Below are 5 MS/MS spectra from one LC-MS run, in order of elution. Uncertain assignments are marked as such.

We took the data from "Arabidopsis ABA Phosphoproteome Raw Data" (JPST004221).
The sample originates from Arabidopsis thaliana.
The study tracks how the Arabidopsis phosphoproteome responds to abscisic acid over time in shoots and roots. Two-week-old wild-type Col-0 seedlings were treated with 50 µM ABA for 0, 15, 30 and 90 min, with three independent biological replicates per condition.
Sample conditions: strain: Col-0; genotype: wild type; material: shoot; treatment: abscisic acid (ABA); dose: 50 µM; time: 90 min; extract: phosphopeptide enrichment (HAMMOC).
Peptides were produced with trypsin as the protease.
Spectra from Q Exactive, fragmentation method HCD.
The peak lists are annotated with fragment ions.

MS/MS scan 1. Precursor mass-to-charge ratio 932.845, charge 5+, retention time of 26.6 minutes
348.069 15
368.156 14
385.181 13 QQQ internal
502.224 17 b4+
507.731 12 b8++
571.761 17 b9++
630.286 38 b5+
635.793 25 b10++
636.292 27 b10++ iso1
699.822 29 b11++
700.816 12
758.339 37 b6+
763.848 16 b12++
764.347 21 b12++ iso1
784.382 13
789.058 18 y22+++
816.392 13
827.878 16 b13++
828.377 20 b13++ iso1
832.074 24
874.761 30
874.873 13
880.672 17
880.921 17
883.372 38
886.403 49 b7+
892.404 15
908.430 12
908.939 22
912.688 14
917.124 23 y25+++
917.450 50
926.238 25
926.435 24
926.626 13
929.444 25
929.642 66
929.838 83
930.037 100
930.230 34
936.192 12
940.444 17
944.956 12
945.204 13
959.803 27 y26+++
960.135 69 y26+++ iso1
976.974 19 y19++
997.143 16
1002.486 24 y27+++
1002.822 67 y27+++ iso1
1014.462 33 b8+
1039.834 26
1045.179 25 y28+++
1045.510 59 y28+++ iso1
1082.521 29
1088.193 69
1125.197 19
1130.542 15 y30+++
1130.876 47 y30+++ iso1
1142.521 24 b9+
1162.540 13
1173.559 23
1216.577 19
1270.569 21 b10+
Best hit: RSEEQQQQQQQQQQQQQQQQRPPPSSTSSSVADNNRPPSR selected as M+1
Confidence: speculative
Alternative assignments: RSEEQQQQQQQQQQ(deam)QQQQQQRPPPSSTSSSVADNNRPPSR (speculative); RSEEQQQQQQQQQ(deam)QQQQQQQRPPPSSTSSSVADNNRPPSR (speculative); RSEEQQQQQQQQ(deam)QQQQQQQQRPPPSSTSSSVADNNRPPSR (speculative)

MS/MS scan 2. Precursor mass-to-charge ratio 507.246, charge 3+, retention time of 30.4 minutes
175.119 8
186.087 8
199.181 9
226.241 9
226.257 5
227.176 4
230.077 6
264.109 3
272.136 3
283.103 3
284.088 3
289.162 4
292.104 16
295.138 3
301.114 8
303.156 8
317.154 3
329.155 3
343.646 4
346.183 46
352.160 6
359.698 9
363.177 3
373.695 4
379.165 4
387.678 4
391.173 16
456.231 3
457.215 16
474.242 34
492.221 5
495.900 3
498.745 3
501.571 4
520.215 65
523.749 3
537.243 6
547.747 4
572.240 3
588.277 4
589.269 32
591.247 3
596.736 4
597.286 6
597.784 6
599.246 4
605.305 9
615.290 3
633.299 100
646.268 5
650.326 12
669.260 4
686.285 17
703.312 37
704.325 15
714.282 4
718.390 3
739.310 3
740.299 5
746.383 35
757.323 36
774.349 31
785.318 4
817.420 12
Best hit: no peptide assigned

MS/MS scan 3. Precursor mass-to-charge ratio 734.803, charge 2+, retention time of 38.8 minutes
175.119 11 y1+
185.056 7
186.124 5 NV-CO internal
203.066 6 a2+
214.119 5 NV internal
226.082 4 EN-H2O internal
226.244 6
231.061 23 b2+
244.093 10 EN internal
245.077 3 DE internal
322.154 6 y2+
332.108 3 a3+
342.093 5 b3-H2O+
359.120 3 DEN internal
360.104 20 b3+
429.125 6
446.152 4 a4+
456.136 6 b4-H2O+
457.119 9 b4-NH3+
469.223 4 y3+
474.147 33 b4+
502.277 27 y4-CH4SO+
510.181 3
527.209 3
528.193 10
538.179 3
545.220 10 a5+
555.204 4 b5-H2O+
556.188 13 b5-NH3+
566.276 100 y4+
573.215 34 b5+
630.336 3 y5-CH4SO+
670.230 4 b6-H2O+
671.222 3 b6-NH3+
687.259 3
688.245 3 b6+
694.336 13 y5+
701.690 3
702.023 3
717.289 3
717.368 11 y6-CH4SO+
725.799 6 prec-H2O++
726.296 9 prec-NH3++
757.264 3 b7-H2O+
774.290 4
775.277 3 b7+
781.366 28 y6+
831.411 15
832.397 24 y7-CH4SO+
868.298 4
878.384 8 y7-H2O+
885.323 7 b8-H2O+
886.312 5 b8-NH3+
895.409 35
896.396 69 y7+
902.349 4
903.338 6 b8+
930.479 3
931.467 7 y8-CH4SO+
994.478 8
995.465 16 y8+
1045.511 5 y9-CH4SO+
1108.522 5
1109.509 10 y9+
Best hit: DDENVN(deam)SQPFM(ox)R
Confidence: firm
Chemical formula: C59H89N17O25S; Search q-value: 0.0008; Residues whose order the peaks leave open: none

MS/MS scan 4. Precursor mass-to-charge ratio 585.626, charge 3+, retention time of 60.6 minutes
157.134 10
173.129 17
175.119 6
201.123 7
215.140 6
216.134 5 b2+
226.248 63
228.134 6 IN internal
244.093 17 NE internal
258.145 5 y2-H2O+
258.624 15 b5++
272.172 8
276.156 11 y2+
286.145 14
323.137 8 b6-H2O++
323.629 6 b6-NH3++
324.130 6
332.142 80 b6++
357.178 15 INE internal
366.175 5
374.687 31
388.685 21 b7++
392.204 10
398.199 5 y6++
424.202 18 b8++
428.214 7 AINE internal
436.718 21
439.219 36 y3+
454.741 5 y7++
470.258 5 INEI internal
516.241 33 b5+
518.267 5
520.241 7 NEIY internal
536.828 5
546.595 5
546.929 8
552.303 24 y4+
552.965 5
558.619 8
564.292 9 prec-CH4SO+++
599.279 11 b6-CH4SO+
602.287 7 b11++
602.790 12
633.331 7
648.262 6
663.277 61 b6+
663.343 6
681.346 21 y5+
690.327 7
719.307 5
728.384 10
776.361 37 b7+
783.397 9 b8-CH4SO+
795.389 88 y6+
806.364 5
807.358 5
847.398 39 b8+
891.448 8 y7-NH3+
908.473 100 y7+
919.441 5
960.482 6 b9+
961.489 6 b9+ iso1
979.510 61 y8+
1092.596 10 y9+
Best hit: KSN(deam)GQM(ox)LAINEIYEK
Confidence: good
Chemical formula: C75H123N19O27S; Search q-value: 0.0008; Residues whose order the peaks leave open: K1-S2, N3-Q5, E14-K15

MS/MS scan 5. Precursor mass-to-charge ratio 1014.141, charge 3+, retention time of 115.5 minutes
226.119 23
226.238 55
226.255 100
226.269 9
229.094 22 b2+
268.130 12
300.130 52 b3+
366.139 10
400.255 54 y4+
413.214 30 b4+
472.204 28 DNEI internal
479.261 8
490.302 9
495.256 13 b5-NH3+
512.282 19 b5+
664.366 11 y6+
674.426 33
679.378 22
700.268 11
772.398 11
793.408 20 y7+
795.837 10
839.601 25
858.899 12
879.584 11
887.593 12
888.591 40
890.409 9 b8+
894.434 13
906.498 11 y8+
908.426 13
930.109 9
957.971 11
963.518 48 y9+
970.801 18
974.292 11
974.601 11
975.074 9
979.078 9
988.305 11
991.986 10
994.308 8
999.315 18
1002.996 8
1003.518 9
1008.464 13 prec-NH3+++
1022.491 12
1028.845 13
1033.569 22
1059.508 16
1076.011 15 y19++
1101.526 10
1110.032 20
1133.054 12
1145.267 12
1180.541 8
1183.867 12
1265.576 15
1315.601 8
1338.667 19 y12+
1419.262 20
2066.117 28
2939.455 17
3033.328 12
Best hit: NNAIVC(triox)NIGHFDNEIDM(ox)LGLETYPGVK
Confidence: tentative